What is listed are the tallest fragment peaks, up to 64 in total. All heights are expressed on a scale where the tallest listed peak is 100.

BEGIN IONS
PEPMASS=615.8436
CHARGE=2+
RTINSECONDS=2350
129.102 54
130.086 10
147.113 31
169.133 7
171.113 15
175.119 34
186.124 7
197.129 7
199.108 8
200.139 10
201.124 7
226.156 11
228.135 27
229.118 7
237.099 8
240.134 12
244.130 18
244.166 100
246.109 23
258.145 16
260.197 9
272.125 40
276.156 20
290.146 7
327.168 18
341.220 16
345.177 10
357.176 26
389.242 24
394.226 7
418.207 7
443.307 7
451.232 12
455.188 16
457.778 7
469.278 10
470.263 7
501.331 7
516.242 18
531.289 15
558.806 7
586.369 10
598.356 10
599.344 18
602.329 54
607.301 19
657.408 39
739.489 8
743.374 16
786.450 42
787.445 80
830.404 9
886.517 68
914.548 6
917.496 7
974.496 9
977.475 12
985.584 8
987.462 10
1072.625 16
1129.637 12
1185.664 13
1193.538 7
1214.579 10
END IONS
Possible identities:
* TGSVVK[Carbamidomethyl]ALNER: 90%
PTMs: carbamidomethylation on K6
Elemental formula: C51H91N17O18
Theoretical neutral mass: 1229.6728 Da
Precursor mass error: -0.1 ppm
Bond coverage: 9 of 10
Residues whose order the peaks leave open: N9-E10
Interpreted peaks:
mz,ion
175.12,y_1
244.13,int. GSV
246.11,b_3
327.17,b_4-H2O
345.18,b_4
357.18,int. LNE
394.23,y_6++
418.21,y_3
531.29,y_4
602.33,y_5
787.45,y_6
886.52,y_7
985.58,y_8
1072.63,y_9
1129.64,y_10

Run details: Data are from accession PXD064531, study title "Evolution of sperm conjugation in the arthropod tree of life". Proteins were proteolysed with trypsin. The mass spectrometer used for acquisition was Orbitrap Fusion Lumos.